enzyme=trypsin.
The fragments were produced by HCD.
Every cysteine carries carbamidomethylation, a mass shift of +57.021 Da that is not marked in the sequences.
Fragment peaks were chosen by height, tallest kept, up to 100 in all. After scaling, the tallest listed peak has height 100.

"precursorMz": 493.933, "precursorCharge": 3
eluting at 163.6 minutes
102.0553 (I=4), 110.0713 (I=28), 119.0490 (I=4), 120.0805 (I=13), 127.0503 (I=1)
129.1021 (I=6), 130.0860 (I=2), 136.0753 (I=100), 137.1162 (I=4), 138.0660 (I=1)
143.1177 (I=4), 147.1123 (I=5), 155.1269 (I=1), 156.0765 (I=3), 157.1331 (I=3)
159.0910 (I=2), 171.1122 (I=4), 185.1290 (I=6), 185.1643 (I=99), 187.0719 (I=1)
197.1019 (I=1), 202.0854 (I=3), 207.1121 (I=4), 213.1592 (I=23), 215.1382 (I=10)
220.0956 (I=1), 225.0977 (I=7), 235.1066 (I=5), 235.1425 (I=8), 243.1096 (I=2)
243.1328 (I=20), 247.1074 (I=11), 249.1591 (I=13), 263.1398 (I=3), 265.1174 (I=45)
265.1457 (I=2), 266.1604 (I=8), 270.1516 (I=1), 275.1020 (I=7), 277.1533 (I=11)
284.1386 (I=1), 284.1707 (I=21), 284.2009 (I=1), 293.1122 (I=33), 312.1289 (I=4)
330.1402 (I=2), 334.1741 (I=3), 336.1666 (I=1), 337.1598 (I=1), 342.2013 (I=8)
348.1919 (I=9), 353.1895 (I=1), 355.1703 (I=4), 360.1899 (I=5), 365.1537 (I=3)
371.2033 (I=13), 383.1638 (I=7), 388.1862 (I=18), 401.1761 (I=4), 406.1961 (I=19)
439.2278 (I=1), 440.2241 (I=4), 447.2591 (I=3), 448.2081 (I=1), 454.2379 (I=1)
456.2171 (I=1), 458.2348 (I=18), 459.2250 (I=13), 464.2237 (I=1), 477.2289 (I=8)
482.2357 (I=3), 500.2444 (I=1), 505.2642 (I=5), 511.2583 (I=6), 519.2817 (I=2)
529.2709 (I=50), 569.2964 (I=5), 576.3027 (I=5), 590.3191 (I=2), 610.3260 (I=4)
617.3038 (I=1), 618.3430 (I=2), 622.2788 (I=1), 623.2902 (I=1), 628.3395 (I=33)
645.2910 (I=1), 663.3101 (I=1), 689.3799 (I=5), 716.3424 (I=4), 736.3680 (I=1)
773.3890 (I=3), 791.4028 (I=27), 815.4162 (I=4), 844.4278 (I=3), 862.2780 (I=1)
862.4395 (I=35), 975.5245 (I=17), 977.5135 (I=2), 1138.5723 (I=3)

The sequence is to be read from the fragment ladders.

Charge 3+ and m/z 493.933 put the neutral mass of the precursor at 1478.777 Da.

Series: y; read from: C-terminus; start: water plus a proton (19.018):
y1 147.1123: +128.0945 = K
y2 284.1707: +137.0584 = H
y3 371.2033: +87.0326 = S
y4 458.2348: +87.0315 = S
y5 529.2709: +71.0361 = A
y6 628.3395: +99.0686 = V
y7 791.4028: +163.0633 = Y
y8 862.4395: +71.0367 = A
y9 975.5245: +113.0850 = L/I
What remains between the final y ion and the whole peptide (MH+)? 504.26 = an unread stretch

b-ion series, N-terminus onward, starting at 1.007 (a proton):
b2 213.1592: +212.1519 = possibly L/I + V
b3 342.2013: +129.0421 = a mass that would fit E
b4 505.2642: +163.0629 = Y
b5 618.3430: +113.0788 = L/I
b6 689.3799: +71.0369 = A

That gives [212.1519][129.0421]YLAYVASSHK; these steps do not settle the rest. L = Leu or Ile.

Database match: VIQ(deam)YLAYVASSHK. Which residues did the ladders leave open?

212.1519: VI, 212.152 by calculation
129.0421: Q(deam), 129.043 by calculation
Its calculated mass is 1478.777 Da, and the precursor gives 1478.777.

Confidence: 0.99
What each peak is:
147.1123: y1
284.1707: y2
371.2033: y3
458.2348: y4
529.2709: y5
628.3395: y6
791.4028: y7
862.4395: y8
975.5245: y9
213.1592: b2
342.2013: b3
505.2642: b4
618.3430: b5
689.3799: b6
129.1021: y1-H2O
130.0860: y1-NH3
266.1604: y2-H2O
353.1895: y3-H2O
440.2241: y4-H2O
511.2583: y5-H2O
610.3260: y6-H2O
773.3890: y7-H2O
844.4278: y8-H2O
185.1643: a2
143.1177: internal-VA-CO
157.1331: internal-LA-CO
171.1122: internal-VA
185.1290: internal-LA
197.1019: internal-SH-CO
207.1121: internal-AY-CO
215.1382: internal-IQ(deam)-CO
225.0977: internal-SH
235.1066: internal-AY
235.1425: internal-YV-CO
243.1328: internal-IQ(deam)
249.1591: internal-YL-CO
263.1398: internal-YV
265.1174: internal-Q(deam)Y-CO
277.1533: internal-YL
293.1122: internal-Q(deam)Y
312.1289: internal-SSH
334.1741: internal-AYV
348.1919: internal-YLA
383.1638: internal-ASSH
406.1961: internal-IQ(deam)Y
447.2591: internal-LAYV
519.2817: internal-IQ(deam)YL
110.0713: immonium H
136.0753: immonium Y